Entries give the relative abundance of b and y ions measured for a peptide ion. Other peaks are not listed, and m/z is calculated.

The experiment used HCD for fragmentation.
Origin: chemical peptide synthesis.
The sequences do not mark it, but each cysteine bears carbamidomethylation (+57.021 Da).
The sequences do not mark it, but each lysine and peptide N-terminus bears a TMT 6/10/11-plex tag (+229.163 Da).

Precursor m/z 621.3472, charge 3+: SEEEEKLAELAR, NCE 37
752.401 999 [b9++]
175.119 589 [y1]
844.461 450 [b11++]
595.819 380 [b6++]
687.879 310 [b8++]
808.943 310 [b10++]
652.361 280 [b7++]
359.240 270 [y3]
579.856 160 [y8++]
515.335 150 [y7++]
708.898 150 [y10++]
644.377 140 [y9++]
575.287 130 [b3]
704.330 130 [b4]
446.245 110 [b2]
559.320 100 [y5]
672.404 100 [y6]
773.420 100 [y11++]
833.373 100 [b5]
317.202 70 [b1]
246.156 50 [y2]
488.283 40 [y4]

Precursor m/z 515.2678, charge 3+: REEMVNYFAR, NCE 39
494.758 999 [b6++]
175.119 819 [y1]
322.682 569 [b3++]
670.331 450 [y5]
576.289 390 [b7++]
556.288 280 [y4]
393.224 240 [y3]
769.399 200 [y6]
388.202 190 [b4++]
437.736 140 [b5++]
649.824 120 [b8++]
988.508 120 [b6]
246.156 110 [y2]
900.440 110 [y7]
193.639 100 [b1++]
644.357 90 [b3]
258.161 80 [b2++]
685.342 80 [b9++]
874.465 80 [b5]
775.397 70 [b4]
386.271 50 [b1]
1151.572 50 [b7]
1158.525 50 [y9]

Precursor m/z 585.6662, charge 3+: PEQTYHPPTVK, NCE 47
376.276 999 [y1]
584.324 729 [b3]
576.392 659 [y3]
475.344 649 [y2]
685.372 649 [b4]
456.266 619 [b2]
673.445 579 [y4]
337.226 250 [y4++]
848.435 160 [b5]
385.752 140 [y5++]
770.497 140 [y5]
327.223 20 [b1]
985.494 10 [b6]

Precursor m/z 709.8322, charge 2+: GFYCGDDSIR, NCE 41
175.119 999 [y1]
375.235 669 [y3]
490.262 360 [y4]
434.260 350 [b2]
597.323 270 [b3]
287.192 260 [b1]
1044.429 220 [b7]
929.402 140 [b6]
288.203 90 [y2]
662.310 90 [y6]
757.354 80 [b4]
814.376 50 [b5]
822.341 50 [y7]
985.404 50 [y8]
1131.461 40 [b8]
1132.473 40 [y9]
1244.546 30 [b9]
605.289 20 [y5]

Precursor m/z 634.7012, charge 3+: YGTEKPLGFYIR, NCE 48
175.119 999 [y1]
519.305 470 [b5++]
652.884 270 [b8++]
680.345 247 [b4]
865.493 235 [y7]
393.234 223 [b1]
551.303 176 [b3]
450.255 153 [b2]
655.356 153 [y5]
624.374 129 [b7++]
451.266 118 [y3]
288.203 106 [y2]
567.832 59 [b6++]
768.440 59 [y6]
598.335 47 [y4]
726.924 35 [y10++]
611.879 24 [y8++]
726.419 24 [b9++]
755.435 24 [y11++]
864.492 24 [b11++]
433.250 12 [y7++]

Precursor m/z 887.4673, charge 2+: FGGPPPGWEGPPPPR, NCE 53
491.282 999 [b3]
434.260 420 [b2]
377.239 300 [b1]
175.119 170 [y1]
588.334 170 [b4]
369.224 140 [y3]
620.352 140 [y6]
466.277 130 [y4]
839.461 90 [b7]
272.172 80 [y2]
563.330 80 [y5]
749.394 20 [y7]
1025.541 20 [b8]
685.387 10 [b5]
992.495 10 [y9]
1089.548 10 [y10]
1211.605 10 [b10]

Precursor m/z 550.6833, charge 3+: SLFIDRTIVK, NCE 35
423.292 999 [y5++]
475.344 440 [y2]
376.276 360 [y1]
481.287 340 [b6++]
577.355 250 [b3]
805.466 250 [b5]
689.476 220 [y4]
690.439 130 [b4]
430.286 110 [b2]
317.202 90 [b1]
667.424 90 [y9++]
610.882 80 [y8++]
637.887 80 [b9++]
531.811 70 [b7++]
480.806 40 [y6++]
537.348 40 [y7++]
588.353 40 [b8++]
238.176 10 [y2++]

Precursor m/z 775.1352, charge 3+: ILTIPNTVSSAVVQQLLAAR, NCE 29
670.470 999 [b4]
898.547 587 [y8]
1242.716 536 [y12]
997.615 433 [y9]
799.478 360 [y7]
317.193 350 [y3]
430.277 196 [y4]
175.119 175 [y1]
1155.684 165 [y11]
982.613 155 [b7]
246.156 134 [y2]
543.361 134 [y5]
881.566 134 [b6]
1068.652 134 [y10]
557.386 124 [b3]
1081.682 124 [b8]
1425.851 82 [b12]
1326.783 72 [b11]
1341.785 72 [y13]
1524.920 51 [b13]
343.254 31 [b1]
827.468 31 [y16++]
1255.746 21 [b10]

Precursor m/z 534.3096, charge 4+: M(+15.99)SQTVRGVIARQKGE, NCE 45
593.859 999 [y9++]
557.667 851 [y13+++]
586.678 703 [y14+++]
562.340 444 [y3]
515.814 296 [y7++]
481.298 259 [y11+++]
690.398 222 [y4]
205.082 185 [y2]
459.272 148 [y6++]
565.348 148 [y8++]
148.060 111 [y1]
514.981 111 [y12+++]
552.805 111 [b8++]
377.206 74 [b1]
423.753 74 [y5++]
464.238 74 [b2]
592.296 74 [b3]
609.347 74 [b9++]
448.275 37 [y10+++]
693.344 37 [b4]

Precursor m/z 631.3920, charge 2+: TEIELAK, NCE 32
460.260 999 [b2]
802.524 729 [y5]
702.387 699 [b4]
447.313 679 [y2]
689.440 589 [y4]
560.397 579 [y3]
376.276 500 [y1]
573.345 470 [b3]
331.218 410 [b1]
815.471 400 [b5]
931.566 300 [y6]
886.508 270 [b6]

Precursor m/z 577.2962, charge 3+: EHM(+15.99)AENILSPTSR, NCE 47
496.272 999 [b2]
322.157 699 [b3++]
248.639 549 [b2++]
359.213 470 [b1]
547.283 310 [y5]
660.367 280 [y6]
357.676 240 [b4++]
460.251 230 [y4]
175.119 190 [y1]
422.197 140 [b5++]
479.219 70 [b6++]
262.151 60 [y2]
363.199 60 [y3]
643.307 50 [b3]
773.452 50 [y7]
230.629 40 [y4++]
887.495 40 [y8]
714.344 20 [b4]
957.430 20 [b6]
843.387 10 [b5]
1016.537 10 [y9]

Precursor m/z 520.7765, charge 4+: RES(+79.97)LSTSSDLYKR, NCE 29
404.766 999 [y4++]
636.787 260 [b9++]
643.351 250 [y9++]
599.835 220 [y8++]
699.893 140 [y10++]
549.311 120 [y7++]
175.119 100 [y1]
341.660 80 [b3++]
258.161 40 [b2++]
635.996 40 [b12+++]
441.718 30 [b5++]
505.795 30 [y6++]
193.639 20 [b1++]
462.279 20 [y5++]